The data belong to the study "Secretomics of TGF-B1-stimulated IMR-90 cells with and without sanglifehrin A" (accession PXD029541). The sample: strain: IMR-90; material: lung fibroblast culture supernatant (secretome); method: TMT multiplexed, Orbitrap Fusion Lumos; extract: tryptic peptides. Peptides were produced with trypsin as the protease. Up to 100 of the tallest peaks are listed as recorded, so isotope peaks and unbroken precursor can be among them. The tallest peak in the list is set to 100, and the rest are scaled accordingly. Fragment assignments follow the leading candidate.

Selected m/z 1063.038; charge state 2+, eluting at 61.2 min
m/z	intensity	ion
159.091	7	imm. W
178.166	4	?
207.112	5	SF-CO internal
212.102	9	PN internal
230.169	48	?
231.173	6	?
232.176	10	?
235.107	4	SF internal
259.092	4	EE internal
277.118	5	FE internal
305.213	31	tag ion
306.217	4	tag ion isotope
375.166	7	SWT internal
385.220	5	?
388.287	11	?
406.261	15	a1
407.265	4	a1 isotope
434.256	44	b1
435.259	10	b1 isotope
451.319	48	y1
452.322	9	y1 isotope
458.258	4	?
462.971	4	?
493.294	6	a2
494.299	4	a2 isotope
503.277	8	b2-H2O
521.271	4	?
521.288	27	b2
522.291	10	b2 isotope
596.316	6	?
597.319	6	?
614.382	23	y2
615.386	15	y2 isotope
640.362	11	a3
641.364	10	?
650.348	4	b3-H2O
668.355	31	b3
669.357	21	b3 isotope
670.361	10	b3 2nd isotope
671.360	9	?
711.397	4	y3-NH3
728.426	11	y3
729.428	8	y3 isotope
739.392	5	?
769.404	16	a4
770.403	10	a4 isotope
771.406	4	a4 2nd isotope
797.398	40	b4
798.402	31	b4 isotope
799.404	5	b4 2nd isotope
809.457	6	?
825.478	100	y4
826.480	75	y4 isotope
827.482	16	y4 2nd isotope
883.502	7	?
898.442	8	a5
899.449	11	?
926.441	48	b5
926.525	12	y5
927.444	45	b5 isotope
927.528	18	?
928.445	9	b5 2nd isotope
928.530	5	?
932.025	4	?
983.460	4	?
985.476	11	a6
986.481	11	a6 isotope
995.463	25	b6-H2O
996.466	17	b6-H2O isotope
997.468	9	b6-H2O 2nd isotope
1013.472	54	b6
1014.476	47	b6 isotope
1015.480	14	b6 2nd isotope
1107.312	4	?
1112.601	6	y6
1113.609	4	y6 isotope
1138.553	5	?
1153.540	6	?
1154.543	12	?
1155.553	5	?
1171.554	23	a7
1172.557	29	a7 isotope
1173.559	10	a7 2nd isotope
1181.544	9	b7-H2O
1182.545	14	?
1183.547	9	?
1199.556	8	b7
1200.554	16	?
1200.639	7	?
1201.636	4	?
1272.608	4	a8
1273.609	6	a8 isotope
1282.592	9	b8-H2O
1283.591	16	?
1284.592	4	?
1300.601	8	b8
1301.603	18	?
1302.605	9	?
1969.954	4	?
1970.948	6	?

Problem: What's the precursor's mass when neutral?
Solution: 2124.061 Da, the result of (m/z minus 1.00728) times 2.

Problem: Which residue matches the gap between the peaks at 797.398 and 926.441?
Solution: Gap of 129.043 observed, consistent with residue mass 129.043 for glutamate (E).

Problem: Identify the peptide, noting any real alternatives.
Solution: [TMTpro]-ESFEESWTPNYK[TMTpro] (confidence 0.99)